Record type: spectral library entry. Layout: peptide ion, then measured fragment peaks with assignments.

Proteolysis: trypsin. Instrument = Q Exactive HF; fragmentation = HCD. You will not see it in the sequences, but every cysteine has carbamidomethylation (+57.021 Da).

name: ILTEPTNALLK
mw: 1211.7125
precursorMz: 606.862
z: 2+
masses: [199.180, 756.462, 986.552, 227.176, 826.524, 384.188, 136.076, 203.103, 147.113, 497.273, 129.102, 231.097, 885.505, 120.081, 310.213, 825.522, 260.197, 378.735, 185.165, 215.139, 197.129, 328.225, 610.358, 130.086, 200.103, 175.119, 815.438, 495.220, 213.160, 143.081, 1099.637, 213.087, 444.319, 373.281, 659.410, 313.151, 558.362, 187.144, 326.171, 207.113, 867.494, 284.197, 727.364, 469.278, 614.277, 709.351, 710.344, 999.559, 822.436, 185.092, 941.553, 480.249, 996.537, 439.256, 299.172, 129.066, 596.266, 199.107, 171.113, 244.093, 593.333, 739.438, 411.261, 157.133]
heights: [100, 79, 45, 45, 21, 19, 17, 17, 17, 16, 15, 14, 13, 12, 10, 10, 9, 9, 9, 9, 8, 8, 8, 8, 8, 8, 7, 7, 7, 7, 7, 6, 6, 6, 6, 6, 6, 6, 6, 6, 6, 6, 6, 5, 5, 5, 4, 4, 4, 4, 4, 4, 4, 4, 4, 4, 4, 4, 4, 4, 4, 4, 3, 3]
annotation: ["a2", "y7", "y9", "b2", null, "internal PTNA", null, "internal TE-CO", "y1", "internal PTNAL", "y1-H2O", "internal TE", "y8", null, "b3-H2O", null, "y2", "y7^2", null, "internal LT", "internal LT-H2O", "b3", "internal PTNALL", "y1-NH3", null, null, null, null, null, null, "y10", "internal TE-H2O", "y4", "y3", "y6", "internal PTN", "y5", "internal LT-CO", null, null, "y8-H2O", null, null, null, null, null, null, null, "b8-H2O", null, null, null, null, "b4-H2O", "internal NAL", null, null, "internal PT", "internal PT-CO", null, null, "y7-NH3", null, null]
Certainty: 99%

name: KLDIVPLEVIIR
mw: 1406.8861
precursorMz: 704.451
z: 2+
masses: [129.102, 839.535, 1166.717, 938.604, 120.081, 541.370, 175.119, 183.149, 357.212, 136.076, 197.165, 1279.796, 442.304, 1051.681, 569.368, 229.119, 340.187, 214.192, 470.298, 242.187, 224.176, 456.283, 339.204, 500.357, 439.256, 199.108, 283.145, 552.341, 328.188, 228.621, 342.202, 288.203, 201.123, 311.207, 839.740, 147.113, 897.462, 313.260, 213.160, 198.124, 228.650, 742.492, 284.142, 185.165, 822.511, 839.384, 453.275, 270.181, 129.093, 157.132, 225.160, 159.092, 211.144, 413.281, 1053.109, 455.131, 251.213, 547.101, 169.134, 590.813, 645.297, 133.665]
heights: [100, 85, 25, 23, 14, 14, 14, 13, 13, 11, 11, 9, 8, 8, 8, 7, 6, 6, 6, 6, 6, 5, 5, 5, 4, 4, 4, 4, 3, 3, 3, 3, 3, 3, 2, 2, 2, 2, 2, 2, 2, 2, 2, 2, 2, 2, 2, 2, 2, 2, 2, 2, 2, 2, 2, 1, 1, 1, 1, 1, 1, 1]
annotation: [null, "y7", "y10", "y8", null, "a5", "y1", "internal PL-CO", "b3", null, null, "y11", "a4", "y9", "b5", "internal LD", "b3-NH3", "a2", "b4", "b2", "b2-H2O", null, "b3-H2O", "y4", "internal VPLE", null, null, "b5-NH3", "internal DIV", null, "internal LDI", "y2", "internal LD-CO", null, null, null, null, null, "internal IV", null, null, null, null, "internal IV-CO", "y7-NH3", null, "b4-NH3", null, null, null, "b2-NH3", null, "internal PL", null, null, null, null, null, null, null, null, null]
Certainty: 99%